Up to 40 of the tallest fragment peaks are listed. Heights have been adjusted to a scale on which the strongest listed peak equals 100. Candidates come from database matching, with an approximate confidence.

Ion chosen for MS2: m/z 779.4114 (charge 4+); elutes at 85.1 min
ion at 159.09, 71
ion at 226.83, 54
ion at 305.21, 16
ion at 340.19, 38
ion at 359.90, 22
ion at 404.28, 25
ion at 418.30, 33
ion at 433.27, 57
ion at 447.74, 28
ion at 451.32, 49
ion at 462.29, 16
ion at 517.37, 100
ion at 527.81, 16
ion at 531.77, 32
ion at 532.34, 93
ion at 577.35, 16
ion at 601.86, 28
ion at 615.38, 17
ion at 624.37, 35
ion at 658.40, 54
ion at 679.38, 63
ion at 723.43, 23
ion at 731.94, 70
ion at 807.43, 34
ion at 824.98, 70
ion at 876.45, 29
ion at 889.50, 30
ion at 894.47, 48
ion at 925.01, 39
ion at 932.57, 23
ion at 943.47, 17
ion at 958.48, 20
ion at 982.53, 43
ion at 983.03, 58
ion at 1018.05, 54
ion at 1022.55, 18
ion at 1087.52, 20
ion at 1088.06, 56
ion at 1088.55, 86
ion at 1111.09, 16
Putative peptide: [TMTpro]-QVM[Oxidation]QSWADAEWFLNRPALAEK[TMTpro]
Reliability: 0.99
Other candidates: none in contention
Calculated mass: 3113.6254 Da
Precursor mass error: -2.8 ppm
Share of listed intensity explained: 59%
Assigned peaks:
* 159.09 = immonium W
* 305.21 = cleaved tag
* 433.27 = b(1)
* 451.32 = y(1)
* 532.34 = b(2)
* 601.86 = y(8)++
* 615.38 = b(3)-CH4SO
* 658.40 = y(9)++
* 679.38 = b(3)
* 731.94 = y(10)++
* 807.43 = b(4)
* 824.98 = y(11)++
* 876.45 = b(5)-H2O
* 889.50 = y(12)++
* 894.47 = b(5)
* 925.01 = y(13)++
* 932.57 = y(6)
* 982.53 = y(14)++
* 983.03 = y(14)++ 13C
* 1018.05 = y(15)++
* 1111.09 = y(16)++

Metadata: The proteins had been digested by trypsin. Note that the instrument was Orbitrap Fusion Lumos.